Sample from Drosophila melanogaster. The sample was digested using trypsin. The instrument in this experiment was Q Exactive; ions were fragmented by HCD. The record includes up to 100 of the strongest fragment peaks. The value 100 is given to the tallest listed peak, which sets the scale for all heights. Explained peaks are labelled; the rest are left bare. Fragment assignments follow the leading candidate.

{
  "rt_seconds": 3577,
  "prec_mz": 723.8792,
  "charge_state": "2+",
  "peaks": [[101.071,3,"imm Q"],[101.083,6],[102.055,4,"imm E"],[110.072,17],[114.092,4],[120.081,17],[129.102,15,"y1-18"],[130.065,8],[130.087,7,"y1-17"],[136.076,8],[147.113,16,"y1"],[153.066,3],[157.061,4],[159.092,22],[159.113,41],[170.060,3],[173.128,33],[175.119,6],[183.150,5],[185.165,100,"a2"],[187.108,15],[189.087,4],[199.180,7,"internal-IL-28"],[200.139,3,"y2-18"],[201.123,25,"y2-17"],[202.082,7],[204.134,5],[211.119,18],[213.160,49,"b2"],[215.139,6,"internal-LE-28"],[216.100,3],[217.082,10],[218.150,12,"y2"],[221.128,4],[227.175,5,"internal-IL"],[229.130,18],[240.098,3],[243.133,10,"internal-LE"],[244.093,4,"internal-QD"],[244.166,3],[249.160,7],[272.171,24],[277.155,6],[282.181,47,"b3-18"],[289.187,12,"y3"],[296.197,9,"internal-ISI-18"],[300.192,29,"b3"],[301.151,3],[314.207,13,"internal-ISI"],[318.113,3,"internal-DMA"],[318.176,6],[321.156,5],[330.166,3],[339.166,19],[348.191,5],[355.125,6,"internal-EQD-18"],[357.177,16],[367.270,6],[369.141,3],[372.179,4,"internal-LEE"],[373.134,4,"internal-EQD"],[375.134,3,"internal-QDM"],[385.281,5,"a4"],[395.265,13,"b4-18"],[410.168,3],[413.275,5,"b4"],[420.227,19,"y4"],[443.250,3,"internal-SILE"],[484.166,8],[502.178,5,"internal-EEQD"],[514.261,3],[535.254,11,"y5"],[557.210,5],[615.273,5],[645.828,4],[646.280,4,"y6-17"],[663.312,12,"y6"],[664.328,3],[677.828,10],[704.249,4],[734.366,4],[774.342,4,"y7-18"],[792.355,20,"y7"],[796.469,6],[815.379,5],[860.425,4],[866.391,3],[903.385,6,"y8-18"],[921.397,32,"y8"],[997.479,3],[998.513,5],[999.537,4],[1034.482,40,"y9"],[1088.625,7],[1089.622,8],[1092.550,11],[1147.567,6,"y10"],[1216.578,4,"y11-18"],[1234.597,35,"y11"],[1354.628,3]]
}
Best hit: VISILEEQDMAAK (confidence 99%)
Modified residues: none
Chemical formula: C62H107N15O22S
Precursor mass error: +0.2 ppm
Intensity explained: 56%
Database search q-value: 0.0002
Taxon: Drosophila melanogaster
Neutral mass: 1445.744 Da